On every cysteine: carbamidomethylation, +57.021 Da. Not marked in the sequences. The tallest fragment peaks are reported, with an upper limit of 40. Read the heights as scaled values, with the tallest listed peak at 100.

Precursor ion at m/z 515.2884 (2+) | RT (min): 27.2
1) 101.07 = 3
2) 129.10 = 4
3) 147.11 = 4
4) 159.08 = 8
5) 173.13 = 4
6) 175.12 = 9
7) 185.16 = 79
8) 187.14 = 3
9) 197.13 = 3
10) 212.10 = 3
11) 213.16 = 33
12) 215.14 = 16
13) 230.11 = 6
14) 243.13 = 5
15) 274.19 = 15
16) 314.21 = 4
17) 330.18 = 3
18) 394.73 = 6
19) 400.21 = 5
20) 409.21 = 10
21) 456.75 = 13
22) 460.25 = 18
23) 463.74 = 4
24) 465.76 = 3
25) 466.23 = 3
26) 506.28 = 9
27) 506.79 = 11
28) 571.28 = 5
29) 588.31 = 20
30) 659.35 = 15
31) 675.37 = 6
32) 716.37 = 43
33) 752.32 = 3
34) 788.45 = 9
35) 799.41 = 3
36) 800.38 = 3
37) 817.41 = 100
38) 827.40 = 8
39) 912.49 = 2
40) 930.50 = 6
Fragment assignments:
  101.07 imm(Q)
  159.08 int TG
  175.12 y(1)
  185.16 a(2)
  187.14 int LT-CO
  197.13 int LT-H2O
  212.10 int TGA-H2O
  213.16 b(2)
  215.14 int LT
  230.11 int TGA
  274.19 y(2)
  314.21 b(3)
  330.18 y(6)++
  400.21 y(8)-H2O++
  409.21 y(8)++
  456.75 y(9)-H2O++
  460.25 y(4)
  465.76 y(9)++
  506.28 parent-H2O++
  506.79 parent-H2O++ 13C
  571.28 y(5)-NH3
  588.31 y(5)
  659.35 y(6)
  716.37 y(7)
  799.41 y(8)-H2O
  800.38 y(8)-NH3
  817.41 y(8)
  912.49 y(9)-H2O
  930.50 y(9)
First choice: VLTGAQGEVR
Confidence: 99%
Other contenders: none found
PTMs: none; Elemental formula: C43H76N14O15; Bonds covered: 8 of 9; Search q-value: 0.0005; Precursor neutral mass: 1028.562 Da

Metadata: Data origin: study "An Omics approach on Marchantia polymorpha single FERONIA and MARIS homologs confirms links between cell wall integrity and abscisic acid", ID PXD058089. Sample source (organism): Marchantia polymorpha. Recorded for this sample: run type: fraction series; material: thallus with rhizoids; pooled conditions: Tak-1, Tak-2, Mpfer-1, Mpmri-1; extract: strong cation exchange fractionation; fraction: SCX fraction 5. Proteins were digested with trypsin. Fragmentation was carried out by HCD, with Q Exactive Plus as the instrument.